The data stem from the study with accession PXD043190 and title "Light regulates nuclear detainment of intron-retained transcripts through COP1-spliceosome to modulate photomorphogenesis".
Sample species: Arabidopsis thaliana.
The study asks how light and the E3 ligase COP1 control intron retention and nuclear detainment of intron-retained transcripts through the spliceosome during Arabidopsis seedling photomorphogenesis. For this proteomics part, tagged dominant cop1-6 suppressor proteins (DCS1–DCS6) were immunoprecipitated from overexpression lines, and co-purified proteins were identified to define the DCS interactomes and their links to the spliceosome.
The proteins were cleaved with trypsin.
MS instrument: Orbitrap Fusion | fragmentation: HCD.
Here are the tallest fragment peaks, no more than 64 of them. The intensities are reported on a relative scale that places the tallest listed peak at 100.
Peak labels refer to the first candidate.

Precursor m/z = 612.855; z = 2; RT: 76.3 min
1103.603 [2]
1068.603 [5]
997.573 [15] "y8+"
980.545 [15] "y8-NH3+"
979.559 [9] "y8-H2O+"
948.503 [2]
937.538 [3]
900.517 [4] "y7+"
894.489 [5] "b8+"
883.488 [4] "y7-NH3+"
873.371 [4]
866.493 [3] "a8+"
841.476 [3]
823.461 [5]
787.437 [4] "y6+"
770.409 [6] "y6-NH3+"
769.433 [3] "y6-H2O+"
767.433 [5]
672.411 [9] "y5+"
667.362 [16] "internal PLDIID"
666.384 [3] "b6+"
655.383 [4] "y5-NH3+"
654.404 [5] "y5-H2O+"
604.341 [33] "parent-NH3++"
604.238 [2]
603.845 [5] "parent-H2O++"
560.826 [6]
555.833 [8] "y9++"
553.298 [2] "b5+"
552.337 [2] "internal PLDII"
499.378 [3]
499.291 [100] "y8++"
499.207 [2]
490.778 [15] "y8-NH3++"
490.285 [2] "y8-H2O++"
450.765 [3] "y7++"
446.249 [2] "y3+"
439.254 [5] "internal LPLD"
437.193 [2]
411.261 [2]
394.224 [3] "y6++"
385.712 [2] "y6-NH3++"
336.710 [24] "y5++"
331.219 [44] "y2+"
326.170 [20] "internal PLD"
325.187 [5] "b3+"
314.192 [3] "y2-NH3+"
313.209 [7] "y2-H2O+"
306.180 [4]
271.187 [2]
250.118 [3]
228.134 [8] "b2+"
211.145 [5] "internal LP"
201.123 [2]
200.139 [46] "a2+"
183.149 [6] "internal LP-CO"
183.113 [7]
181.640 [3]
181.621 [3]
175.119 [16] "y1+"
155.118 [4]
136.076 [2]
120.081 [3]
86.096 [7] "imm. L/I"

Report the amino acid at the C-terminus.
Arginine, symbol R.

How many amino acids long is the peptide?
10 residues long.

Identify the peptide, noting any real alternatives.
NLPLDIIDRR 99%